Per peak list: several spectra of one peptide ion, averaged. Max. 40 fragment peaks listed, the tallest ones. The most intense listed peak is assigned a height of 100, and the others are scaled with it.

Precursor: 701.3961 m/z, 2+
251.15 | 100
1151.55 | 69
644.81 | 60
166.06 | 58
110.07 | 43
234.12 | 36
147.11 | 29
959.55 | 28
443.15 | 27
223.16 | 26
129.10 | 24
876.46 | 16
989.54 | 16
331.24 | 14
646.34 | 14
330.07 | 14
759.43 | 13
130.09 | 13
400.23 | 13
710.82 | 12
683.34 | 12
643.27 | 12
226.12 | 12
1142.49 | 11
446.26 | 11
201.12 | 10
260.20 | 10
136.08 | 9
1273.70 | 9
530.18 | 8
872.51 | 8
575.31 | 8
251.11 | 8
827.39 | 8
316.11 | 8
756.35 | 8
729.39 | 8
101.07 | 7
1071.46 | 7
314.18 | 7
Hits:
* KGQVLFTIDQPR - 90%
Modifications: none
Bond coverage: 5 of 11
Residues the ladder does not order: G2-V4, T7-D9, Q10-R12
Assigned peaks: 876.46: y7, 989.54: y8, 400.23: y3, 1273.70: y11, 729.39: y6, 101.07: Imm-Q

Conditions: Organism of origin: Escherichia coli. The fragments were produced by HCD.